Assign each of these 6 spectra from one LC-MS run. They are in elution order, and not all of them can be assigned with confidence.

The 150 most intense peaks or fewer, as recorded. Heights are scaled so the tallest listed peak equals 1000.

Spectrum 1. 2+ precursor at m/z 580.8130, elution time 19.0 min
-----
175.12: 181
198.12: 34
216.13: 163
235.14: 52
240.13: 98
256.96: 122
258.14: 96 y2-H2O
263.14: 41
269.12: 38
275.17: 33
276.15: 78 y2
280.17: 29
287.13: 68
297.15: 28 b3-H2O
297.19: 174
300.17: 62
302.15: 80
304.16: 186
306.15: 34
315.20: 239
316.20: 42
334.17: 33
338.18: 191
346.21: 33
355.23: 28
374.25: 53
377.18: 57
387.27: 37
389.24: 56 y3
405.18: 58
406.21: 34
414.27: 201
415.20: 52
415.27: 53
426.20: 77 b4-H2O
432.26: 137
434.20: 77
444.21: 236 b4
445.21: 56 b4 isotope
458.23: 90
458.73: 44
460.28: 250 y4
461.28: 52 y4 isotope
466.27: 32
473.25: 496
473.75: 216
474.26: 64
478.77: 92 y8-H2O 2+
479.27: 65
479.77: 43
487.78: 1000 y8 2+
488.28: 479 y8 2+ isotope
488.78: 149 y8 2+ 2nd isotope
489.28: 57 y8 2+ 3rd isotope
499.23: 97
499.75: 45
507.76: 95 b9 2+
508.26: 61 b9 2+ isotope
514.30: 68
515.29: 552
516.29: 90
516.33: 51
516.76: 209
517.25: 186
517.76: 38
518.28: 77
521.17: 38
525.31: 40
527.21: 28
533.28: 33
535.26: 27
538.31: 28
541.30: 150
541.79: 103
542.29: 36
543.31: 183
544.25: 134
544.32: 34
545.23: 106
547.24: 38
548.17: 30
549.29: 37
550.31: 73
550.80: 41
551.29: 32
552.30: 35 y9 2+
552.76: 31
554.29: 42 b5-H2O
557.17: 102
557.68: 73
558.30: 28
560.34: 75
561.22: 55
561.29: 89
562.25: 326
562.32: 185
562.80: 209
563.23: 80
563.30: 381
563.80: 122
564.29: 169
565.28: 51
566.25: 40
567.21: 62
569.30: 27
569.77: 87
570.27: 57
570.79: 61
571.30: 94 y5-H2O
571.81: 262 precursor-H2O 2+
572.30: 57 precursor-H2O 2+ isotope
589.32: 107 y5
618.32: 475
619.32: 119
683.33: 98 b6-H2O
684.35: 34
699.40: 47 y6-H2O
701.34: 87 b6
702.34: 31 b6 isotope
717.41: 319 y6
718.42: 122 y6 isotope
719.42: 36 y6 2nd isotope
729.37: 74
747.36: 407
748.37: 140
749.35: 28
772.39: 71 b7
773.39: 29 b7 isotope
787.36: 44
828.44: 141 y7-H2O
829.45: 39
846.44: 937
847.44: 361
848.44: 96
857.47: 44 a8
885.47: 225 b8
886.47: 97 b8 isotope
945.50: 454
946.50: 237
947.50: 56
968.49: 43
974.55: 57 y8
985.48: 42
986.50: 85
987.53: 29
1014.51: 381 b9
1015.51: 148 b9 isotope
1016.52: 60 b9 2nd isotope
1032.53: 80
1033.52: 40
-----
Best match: GEKEKEALEK - 95%
Modified residues: none

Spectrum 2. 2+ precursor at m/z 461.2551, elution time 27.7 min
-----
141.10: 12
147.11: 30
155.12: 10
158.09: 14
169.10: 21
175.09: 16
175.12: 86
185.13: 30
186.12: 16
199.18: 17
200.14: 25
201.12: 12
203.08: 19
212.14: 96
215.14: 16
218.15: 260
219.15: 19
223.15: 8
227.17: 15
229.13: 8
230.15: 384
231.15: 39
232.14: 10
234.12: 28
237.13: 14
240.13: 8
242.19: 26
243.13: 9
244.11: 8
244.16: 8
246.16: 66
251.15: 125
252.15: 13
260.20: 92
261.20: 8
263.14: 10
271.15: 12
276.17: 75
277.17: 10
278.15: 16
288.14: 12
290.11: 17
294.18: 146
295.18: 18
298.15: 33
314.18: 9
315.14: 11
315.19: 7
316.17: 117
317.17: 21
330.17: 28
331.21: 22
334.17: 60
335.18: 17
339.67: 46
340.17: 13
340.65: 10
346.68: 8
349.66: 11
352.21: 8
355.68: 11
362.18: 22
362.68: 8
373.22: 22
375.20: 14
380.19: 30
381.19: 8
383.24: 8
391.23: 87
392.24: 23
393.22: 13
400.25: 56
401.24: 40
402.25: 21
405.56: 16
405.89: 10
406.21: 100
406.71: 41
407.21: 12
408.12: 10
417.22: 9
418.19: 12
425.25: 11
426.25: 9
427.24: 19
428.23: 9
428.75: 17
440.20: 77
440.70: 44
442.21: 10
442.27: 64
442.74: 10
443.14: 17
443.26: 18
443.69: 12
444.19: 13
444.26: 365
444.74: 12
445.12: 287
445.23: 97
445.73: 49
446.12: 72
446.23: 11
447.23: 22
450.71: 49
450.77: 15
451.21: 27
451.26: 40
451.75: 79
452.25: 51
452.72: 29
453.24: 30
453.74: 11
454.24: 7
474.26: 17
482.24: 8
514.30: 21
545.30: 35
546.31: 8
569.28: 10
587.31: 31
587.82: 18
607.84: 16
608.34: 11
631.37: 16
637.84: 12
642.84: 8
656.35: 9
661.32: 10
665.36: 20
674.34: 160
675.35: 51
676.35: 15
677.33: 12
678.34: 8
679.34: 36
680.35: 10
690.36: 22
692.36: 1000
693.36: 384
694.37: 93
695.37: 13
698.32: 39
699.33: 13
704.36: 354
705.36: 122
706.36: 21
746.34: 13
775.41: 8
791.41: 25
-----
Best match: none found

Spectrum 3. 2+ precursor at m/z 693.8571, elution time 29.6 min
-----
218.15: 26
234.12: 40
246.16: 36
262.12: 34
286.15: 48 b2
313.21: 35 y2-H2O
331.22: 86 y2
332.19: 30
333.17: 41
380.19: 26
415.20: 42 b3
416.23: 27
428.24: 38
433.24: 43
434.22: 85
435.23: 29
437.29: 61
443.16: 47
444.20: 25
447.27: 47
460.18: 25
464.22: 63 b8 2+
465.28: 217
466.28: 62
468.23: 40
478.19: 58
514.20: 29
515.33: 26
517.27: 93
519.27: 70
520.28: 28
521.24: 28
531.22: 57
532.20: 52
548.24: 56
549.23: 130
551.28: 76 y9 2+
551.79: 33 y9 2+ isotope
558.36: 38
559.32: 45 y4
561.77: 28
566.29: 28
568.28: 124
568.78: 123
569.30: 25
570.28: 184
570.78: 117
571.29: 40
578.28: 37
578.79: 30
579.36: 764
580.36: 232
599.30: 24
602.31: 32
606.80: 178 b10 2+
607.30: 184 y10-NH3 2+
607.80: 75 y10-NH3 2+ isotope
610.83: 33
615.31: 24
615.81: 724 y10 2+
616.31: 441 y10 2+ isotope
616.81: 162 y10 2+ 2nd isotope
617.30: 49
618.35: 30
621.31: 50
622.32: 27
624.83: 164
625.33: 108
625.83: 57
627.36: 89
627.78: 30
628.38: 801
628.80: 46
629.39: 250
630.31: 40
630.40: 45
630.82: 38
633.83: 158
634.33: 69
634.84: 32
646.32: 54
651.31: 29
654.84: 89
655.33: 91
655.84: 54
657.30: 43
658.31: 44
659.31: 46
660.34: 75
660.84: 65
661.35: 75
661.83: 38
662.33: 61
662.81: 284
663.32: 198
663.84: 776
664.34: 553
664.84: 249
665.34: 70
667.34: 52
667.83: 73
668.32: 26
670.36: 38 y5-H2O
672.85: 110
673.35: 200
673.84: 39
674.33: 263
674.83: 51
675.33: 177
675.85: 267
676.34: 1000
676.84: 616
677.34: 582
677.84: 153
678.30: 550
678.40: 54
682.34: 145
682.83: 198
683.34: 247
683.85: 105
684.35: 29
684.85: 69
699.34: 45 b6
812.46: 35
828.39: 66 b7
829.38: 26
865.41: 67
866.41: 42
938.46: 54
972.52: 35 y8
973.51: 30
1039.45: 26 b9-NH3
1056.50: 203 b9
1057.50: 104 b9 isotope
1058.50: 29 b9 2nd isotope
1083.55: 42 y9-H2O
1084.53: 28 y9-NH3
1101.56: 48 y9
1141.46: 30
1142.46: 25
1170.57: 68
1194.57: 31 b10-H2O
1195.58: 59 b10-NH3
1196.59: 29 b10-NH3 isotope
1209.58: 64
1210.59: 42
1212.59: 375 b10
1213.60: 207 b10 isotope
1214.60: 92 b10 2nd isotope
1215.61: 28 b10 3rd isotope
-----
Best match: REEVQGEVERR - 90%
Modified residues: none

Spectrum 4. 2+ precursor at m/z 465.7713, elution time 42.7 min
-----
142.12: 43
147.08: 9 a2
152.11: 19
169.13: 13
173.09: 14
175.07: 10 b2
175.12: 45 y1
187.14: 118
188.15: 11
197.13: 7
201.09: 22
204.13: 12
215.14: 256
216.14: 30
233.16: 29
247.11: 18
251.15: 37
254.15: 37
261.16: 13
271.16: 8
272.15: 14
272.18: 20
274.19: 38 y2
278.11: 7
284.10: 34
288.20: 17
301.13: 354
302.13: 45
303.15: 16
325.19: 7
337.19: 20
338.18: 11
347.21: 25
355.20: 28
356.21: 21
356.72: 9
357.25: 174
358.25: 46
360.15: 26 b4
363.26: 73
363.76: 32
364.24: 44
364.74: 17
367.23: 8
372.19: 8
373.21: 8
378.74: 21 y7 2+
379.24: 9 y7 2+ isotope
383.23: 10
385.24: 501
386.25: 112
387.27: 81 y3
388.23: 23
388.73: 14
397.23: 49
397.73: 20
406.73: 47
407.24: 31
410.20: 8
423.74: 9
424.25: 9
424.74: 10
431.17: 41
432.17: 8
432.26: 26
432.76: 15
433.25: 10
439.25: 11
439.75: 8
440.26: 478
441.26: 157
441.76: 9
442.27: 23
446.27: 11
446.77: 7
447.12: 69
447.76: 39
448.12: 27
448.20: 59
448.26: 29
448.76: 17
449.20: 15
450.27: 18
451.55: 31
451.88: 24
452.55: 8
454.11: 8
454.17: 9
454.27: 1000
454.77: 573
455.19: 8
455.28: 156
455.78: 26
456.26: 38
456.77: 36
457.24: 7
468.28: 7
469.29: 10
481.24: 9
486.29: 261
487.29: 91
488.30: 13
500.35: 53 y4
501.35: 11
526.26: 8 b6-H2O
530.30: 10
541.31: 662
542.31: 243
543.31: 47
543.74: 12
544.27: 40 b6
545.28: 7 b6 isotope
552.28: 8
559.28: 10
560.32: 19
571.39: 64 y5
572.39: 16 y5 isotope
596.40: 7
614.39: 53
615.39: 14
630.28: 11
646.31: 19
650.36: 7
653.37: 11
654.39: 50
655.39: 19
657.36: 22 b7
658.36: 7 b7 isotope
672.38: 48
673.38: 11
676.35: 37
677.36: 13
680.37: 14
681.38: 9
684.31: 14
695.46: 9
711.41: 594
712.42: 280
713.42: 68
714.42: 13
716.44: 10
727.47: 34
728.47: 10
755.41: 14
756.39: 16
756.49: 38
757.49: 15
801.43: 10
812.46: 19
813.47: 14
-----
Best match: SSGQAILVR - 75%

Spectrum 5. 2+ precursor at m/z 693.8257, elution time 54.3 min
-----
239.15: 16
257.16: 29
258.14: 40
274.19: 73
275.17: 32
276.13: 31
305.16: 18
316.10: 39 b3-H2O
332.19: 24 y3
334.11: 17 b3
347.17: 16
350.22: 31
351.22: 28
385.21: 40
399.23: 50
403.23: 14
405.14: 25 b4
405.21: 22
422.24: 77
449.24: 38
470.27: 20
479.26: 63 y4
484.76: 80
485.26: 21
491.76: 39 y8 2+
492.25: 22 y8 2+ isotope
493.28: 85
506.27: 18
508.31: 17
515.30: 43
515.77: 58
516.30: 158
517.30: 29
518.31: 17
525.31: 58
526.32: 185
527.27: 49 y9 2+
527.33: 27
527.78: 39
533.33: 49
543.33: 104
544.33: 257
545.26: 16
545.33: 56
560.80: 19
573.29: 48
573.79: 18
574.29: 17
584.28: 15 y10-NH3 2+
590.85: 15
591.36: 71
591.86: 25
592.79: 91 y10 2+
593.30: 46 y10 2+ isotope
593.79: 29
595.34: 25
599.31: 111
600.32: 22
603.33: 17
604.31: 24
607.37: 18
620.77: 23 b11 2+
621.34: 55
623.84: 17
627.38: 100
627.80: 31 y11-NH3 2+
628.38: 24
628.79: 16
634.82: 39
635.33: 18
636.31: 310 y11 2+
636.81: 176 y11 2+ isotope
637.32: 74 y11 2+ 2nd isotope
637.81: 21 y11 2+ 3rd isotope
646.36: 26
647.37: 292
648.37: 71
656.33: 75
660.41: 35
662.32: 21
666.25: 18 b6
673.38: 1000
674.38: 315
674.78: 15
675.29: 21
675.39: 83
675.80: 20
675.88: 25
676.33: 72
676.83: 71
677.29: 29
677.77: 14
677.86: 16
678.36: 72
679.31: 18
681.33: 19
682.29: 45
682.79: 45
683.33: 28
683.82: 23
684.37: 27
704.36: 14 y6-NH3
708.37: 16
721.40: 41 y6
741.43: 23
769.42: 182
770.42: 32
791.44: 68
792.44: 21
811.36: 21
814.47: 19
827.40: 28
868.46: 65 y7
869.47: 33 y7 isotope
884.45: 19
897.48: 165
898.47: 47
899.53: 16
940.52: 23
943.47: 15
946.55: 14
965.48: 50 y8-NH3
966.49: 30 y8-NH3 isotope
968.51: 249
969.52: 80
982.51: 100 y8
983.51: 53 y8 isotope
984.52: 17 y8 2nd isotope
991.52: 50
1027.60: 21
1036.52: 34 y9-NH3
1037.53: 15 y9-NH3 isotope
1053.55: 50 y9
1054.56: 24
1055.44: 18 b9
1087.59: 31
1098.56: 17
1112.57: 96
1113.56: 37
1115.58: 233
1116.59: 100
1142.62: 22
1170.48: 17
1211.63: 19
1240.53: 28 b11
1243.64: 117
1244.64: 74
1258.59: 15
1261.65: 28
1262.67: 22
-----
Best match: DSMANFNKFNAK - 99%
Modified residues: none

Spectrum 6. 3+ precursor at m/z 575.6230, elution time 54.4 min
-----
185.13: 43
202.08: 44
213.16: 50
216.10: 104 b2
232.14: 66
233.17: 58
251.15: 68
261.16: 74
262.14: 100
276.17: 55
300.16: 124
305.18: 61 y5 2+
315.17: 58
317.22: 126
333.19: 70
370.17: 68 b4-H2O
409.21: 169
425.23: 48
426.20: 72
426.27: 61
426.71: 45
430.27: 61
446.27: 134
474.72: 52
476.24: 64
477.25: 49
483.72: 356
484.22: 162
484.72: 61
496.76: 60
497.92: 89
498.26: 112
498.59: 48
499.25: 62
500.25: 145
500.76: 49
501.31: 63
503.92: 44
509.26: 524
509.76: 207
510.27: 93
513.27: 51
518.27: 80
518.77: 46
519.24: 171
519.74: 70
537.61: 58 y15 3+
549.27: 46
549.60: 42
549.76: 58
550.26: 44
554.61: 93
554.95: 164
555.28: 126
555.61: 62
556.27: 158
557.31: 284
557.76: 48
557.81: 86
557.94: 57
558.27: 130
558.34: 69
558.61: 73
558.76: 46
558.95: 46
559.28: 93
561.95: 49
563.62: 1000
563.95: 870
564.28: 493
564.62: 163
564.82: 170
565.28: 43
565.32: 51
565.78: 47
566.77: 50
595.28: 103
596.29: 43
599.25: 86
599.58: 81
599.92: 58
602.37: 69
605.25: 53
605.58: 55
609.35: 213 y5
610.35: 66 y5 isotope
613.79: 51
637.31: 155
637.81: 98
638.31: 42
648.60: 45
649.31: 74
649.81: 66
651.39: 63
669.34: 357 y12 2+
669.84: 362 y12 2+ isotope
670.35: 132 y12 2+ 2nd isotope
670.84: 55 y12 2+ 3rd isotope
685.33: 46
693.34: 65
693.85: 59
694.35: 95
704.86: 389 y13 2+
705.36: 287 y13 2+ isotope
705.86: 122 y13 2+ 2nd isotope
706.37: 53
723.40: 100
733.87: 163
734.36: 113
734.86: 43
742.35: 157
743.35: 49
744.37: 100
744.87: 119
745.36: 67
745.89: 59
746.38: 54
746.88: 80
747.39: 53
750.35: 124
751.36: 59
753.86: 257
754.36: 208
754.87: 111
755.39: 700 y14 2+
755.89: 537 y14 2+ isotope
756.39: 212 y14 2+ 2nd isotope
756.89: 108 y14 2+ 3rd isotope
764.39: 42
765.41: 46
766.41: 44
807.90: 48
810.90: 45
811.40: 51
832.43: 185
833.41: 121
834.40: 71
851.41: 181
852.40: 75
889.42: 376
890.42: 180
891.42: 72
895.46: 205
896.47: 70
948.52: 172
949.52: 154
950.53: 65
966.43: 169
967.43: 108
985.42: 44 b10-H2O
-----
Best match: NTTAGNSEEVLPHLSR - 60%

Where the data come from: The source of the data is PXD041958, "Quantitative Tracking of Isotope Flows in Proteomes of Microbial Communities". The study develops a proteomic stable isotope probing method that identifies and quantifies 15N incorporation into thousands of proteins from microbial community samples. It was validated with acid mine drainage biofilm standards of known 15N enrichment and then used to follow 15N flow from established into regrowing biofilms over time. These runs are repeat injections of one dynamic SIP sample at the first time point. Experimental condition: organism: acid mine drainage microbial community; material: biofilm; time: time point 0; setting: laboratory bioreactor, 40 °C, aerobic. Digestion enzyme: trypsin. The instrument was LTQ Orbitrap Velos, and the fragmentation method was CID.